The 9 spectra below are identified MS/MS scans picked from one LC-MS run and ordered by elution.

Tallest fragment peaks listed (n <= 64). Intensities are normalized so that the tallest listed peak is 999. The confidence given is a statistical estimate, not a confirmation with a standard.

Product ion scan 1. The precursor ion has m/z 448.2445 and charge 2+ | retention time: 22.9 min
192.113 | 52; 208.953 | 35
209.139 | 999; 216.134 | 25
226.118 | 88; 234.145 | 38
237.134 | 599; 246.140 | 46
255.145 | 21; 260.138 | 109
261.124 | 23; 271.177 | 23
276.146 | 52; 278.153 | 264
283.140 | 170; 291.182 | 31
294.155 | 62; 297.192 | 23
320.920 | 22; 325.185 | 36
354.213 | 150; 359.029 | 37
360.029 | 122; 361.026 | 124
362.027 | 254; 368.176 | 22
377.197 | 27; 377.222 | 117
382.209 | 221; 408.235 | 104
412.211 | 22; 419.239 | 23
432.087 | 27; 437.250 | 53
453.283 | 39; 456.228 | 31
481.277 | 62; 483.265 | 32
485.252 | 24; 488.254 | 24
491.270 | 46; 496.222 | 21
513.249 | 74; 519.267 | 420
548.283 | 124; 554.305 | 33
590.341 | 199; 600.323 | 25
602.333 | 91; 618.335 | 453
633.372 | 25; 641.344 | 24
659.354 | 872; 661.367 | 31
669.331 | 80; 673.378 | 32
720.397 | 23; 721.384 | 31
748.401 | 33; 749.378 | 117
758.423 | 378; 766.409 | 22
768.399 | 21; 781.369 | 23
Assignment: HVGPQVMK - 0.99
Assigned peaks:
a2	209.139
y6	659.354
b2	237.134
b6	618.335
b5	519.267
y7	758.423
y2	278.153
int VGPQ	382.209
a6	590.341
int GPQ	283.140
b7	749.378
y3	377.222
b5++	260.138
y5	602.333
int PQ	226.118
b3	294.155
b3-H2O	276.146
a5	491.270
int PQV	325.185
a7	721.384
int PQVM	456.228
b6-H2O	600.323
y4-NH3	488.254
y2-NH3	261.124

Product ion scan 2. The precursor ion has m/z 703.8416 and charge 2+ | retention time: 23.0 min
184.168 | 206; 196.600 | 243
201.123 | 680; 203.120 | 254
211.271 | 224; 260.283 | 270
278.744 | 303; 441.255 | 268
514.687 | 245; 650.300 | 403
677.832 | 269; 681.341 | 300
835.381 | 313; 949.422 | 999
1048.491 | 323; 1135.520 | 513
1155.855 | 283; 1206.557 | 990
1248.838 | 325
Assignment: TVASVNNAEDTSAK - 0.90
Assigned peaks:
y9	949.422
y12	1206.557
b2	201.123
y11	1135.520
y6	650.300
y10	1048.491
y8	835.381

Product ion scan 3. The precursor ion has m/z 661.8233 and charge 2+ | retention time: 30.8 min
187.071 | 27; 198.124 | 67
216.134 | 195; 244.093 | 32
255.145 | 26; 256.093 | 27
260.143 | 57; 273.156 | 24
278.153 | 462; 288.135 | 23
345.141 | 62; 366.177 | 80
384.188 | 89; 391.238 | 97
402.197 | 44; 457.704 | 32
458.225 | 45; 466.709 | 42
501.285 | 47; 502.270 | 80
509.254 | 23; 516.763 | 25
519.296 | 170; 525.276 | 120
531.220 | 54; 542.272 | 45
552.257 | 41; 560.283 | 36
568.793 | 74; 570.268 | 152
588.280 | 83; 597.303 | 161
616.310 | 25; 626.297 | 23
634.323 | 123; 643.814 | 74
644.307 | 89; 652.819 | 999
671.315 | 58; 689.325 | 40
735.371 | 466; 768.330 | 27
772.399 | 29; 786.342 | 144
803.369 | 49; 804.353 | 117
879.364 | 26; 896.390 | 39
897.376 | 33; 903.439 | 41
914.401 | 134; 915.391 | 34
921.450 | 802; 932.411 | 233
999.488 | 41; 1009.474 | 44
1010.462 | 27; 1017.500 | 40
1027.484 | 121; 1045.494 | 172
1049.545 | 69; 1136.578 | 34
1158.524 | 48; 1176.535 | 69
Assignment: EGSKWTDQIMK - 0.99
Assigned peaks:
precursor-H2O++	652.819
y7	921.450
y6	735.371
y2	278.153
b8	932.411
int SK	216.134
b9	1045.494
y4	519.296
y10++	597.303
b5-H2O	570.268
b7-H2O	786.342
b8-H2O	914.401
y5	634.323
b9-H2O	1027.484
y8++	525.276
b7	804.353
y3	391.238
b4-H2O	384.188
b5	588.280
y4-NH3	502.270
y9++	568.793
y8	1049.545
b10	1176.535
int SK-H2O	198.124
int TDQ	345.141
b6-H2O	671.315
y2-H2O	260.143
int WTDQ	531.220
b10-H2O	1158.524
y4-H2O	501.285
int TDQI	458.225
b4	402.197
b8++	466.709
y7-H2O	903.439
a9	1017.500
b6	689.325
y9-NH3++	560.283
b8-NH3	915.391
y9	1136.578
b8-H2O++	457.704
int DQ	244.093
b3-H2O	256.093
b2	187.071
int GSK-H2O	255.145
y5-H2O	616.310
y8-NH3++	516.763
int GSK	273.156
int WT	288.135

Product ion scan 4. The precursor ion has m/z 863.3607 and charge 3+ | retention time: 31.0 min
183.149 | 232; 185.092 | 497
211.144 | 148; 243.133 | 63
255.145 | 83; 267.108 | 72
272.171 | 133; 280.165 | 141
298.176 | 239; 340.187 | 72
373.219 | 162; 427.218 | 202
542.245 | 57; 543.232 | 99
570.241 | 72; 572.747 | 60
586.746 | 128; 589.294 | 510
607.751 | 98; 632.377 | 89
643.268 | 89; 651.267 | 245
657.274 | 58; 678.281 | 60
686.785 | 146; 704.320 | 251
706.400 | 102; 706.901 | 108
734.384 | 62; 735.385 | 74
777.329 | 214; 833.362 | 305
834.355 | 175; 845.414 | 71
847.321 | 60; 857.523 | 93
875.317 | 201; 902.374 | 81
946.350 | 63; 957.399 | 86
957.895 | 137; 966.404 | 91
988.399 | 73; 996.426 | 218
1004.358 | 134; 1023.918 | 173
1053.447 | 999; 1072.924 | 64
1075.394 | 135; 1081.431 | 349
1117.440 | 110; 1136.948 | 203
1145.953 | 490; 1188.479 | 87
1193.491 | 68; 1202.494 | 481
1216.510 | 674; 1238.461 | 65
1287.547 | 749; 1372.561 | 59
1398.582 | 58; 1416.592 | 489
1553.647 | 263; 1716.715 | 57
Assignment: SPLEDDQSYHEAYGYEDSETPR - 0.99
Assigned peaks:
y9	1053.447
y11	1287.547
y10	1216.510
y5	589.294
b2	185.092
y19++	1145.953
y12	1416.592
y20++	1202.494
y18++	1081.431
y7	833.362
y13	1553.647
y6	704.320
b11++	651.267
b3	298.176
int PL-CO	183.149
y8	996.426
y13++	777.329
y19-H2O++	1136.948
b4	427.218
y21+++	834.355
y17++	1023.918
y3	373.219
int PL	211.144
b12++	686.785
b3-H2O	280.165
y16-NH3++	957.895
y2	272.171
b10++	586.746
y16++	966.404
y16-H2O++	957.399
y2-NH3	255.145
y15++	902.374
int PLE	340.187
int PLEDD	570.241
int HE	267.108
y20-H2O++	1193.491
y18-NH3++	1072.924
int LE	243.133
b12	1372.561
b6	657.274
y12-H2O	1398.582
b5	542.245
y14	1716.715

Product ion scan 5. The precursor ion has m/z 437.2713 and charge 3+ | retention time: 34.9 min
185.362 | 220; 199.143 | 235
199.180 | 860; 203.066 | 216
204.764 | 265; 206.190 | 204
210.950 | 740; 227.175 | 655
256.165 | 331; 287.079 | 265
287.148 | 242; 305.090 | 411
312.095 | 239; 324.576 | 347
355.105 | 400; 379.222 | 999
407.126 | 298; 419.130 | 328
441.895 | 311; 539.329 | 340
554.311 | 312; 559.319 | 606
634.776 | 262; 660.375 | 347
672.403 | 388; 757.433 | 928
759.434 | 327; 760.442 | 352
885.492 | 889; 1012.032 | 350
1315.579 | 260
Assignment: IIVVGAPAAWKGK - 0.90
Assigned peaks:
y7++	379.222
y7	757.433
y9	885.492
a2	199.180
b2	227.175
y6	660.375
int VVG	256.165
int PAAWK	554.311

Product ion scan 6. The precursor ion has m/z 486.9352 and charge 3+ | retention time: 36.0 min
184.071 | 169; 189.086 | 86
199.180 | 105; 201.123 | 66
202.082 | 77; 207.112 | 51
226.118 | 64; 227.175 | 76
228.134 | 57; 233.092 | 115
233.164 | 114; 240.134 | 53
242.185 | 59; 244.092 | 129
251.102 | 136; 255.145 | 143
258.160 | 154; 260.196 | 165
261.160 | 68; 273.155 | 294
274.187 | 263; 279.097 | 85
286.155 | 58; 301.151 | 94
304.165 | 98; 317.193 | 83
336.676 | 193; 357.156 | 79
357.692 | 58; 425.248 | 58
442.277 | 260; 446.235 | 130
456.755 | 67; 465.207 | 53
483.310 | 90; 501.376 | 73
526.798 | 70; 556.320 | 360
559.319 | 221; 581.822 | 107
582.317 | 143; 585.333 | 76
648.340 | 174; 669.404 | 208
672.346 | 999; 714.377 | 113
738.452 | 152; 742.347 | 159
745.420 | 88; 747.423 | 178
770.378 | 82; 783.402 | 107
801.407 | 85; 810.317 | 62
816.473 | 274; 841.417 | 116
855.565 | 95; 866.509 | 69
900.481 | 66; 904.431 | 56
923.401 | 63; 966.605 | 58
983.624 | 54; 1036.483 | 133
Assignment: RVETVESVLEAAR - 0.90
Assigned peaks:
y5	559.319
y4	446.235
b6	714.377
b7-H2O	783.402
y7	745.420
b7	801.407
y3	317.193
b5	585.333
b8	900.481
b6++	357.692

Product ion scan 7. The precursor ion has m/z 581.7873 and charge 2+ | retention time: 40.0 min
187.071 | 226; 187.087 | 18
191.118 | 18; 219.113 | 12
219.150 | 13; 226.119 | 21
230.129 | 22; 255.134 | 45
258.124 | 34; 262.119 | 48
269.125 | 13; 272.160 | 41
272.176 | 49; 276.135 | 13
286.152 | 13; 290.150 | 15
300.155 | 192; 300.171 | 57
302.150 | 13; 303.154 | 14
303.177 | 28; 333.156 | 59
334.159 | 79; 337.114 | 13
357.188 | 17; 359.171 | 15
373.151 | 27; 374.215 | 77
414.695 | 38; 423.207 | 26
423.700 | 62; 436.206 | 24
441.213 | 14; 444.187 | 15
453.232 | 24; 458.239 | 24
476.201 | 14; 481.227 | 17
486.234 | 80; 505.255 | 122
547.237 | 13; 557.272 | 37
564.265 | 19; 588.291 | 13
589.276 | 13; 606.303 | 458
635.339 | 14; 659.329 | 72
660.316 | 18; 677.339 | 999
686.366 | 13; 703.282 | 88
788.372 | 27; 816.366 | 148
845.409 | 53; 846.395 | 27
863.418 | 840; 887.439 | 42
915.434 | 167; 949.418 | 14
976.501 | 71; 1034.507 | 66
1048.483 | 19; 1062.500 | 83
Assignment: DALWATMAQR - 0.99
Assigned peaks:
y6	677.339
y7	863.418
y5	606.303
b2	187.071
b3	300.155
y4	505.255
b4	486.234
y3	374.215
y6-H2O	659.329
y8	976.501
y7-NH3++	423.700
int LW	300.171
y7-H2O	845.409
int LW-CO	272.176
a3	272.160
b5	557.272
int WA	258.124
y2	303.177
y7-NH3	846.395
y7-H2O++	423.207
a4	458.239
int WA-CO	230.129
y6-NH3	660.316
y3-NH3	357.188
int WAT	359.171
y5-NH3	589.276
y2-NH3	286.152
y5-H2O	588.291

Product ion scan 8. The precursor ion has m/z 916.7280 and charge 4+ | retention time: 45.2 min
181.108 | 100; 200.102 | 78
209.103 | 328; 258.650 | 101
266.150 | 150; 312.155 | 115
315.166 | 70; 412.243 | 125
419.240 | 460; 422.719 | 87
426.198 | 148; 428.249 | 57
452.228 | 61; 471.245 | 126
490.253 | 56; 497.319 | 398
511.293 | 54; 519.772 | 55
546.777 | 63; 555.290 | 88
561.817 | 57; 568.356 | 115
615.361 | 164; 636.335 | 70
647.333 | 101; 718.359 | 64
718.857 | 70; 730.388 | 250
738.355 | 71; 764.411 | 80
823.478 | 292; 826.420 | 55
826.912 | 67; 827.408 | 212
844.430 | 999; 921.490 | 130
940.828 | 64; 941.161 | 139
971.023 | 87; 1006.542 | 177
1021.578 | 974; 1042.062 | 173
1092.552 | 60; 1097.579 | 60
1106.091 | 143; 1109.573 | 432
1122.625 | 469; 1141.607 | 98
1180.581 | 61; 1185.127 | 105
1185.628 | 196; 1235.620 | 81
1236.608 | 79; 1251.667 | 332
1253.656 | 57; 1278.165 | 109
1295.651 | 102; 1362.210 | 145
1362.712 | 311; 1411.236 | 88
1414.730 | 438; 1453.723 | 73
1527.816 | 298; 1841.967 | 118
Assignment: HAPLPVDNPPAWSAQAAVSNILYETPTPSAAPPKR - 0.99
Assigned peaks:
b8	844.430
y10	1021.578
y11	1122.625
b4	419.240
y13	1414.730
b11	1109.573
y4	497.319
y12	1251.667
b2	209.103
y26++ M+1	1362.712
y14	1527.816
y8	823.478
b7	730.388
b8-NH3	827.408
y23++ M+1	1185.628
y19++	1006.542
y20++	1042.062
b6	615.361
int PPA	266.150
int PVDN	426.198
y26++	1362.210
y21++	1106.091
y27+++ M+1	941.161
y17++	921.490
b9++	471.245
y8++	412.243
y17	1841.967
int PVD	312.155
y5	568.356
y24++	1278.165
y23++	1185.127
b12	1295.651
b5++	258.650
a2	181.108
y22++	1141.607
b11++	555.290
b8++	422.719
y18++	971.023
y14++	764.411
int AQ	200.102
b14	1453.723
b14-NH3++	718.857
int PLPVDN	636.335
int SNI	315.166
b16++	826.912
b14-H2O++	718.359
y27+++	940.828
b11-NH3++	546.777
int PPAW	452.228
y21-NH3++	1097.579
b11-NH3	1092.552
int SNIL	428.249
y11++	561.817
b10++	519.772
b8-H2O	826.420
y10++	511.293

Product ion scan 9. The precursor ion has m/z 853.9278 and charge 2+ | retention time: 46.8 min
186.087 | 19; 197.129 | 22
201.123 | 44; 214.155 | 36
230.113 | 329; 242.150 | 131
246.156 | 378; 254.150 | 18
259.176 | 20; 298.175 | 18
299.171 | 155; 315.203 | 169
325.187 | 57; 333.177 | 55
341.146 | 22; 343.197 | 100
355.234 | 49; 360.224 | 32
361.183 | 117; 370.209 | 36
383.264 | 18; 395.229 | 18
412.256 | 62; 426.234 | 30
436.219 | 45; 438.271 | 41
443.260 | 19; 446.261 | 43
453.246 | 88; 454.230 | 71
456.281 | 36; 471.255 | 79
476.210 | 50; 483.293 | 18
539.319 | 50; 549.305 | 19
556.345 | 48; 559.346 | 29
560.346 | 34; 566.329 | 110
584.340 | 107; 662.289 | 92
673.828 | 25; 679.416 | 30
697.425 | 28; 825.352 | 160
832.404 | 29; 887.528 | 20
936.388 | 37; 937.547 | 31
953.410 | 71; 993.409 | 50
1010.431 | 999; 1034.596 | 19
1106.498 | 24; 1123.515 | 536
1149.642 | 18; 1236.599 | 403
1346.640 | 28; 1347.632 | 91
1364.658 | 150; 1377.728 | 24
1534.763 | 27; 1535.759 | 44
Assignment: TAGLQLIGQYWDDAR - 0.99
Assigned peaks:
y8	1010.431
y9	1123.515
y10	1236.599
y2	246.156
b3	230.113
a4	315.203
y6	825.352
int GLQ	299.171
y11	1364.658
int LQ	242.150
y3	361.183
b6-H2O	566.329
b6	584.340
b4	343.197
y5	662.289
y11-NH3	1347.632
b5-H2O	453.246
b5	471.255
b5-NH3	454.230
y7	953.410
int GLQL	412.256
b4-H2O	325.187
y4	476.210
y8-NH3	993.409
int LQL	355.234
a6	556.345
y13 M+1	1535.759
y7-NH3	936.388
int AGLQ	370.209
int LQ-CO	214.155
b7-H2O	679.416
b7	697.425
y11-H2O	1346.640
y13	1534.763
y11-H2O++	673.828
y9-NH3	1106.498
a5	443.260
int GQ	186.087

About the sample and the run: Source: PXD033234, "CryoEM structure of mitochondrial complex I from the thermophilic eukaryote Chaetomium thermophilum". Biological source: Thermochaetoides thermophila. Sample conditions: material: purified mitochondrial complex I. Digestion enzyme: trypsin. Data were collected with HCD fragmentation on Orbitrap Fusion Lumos.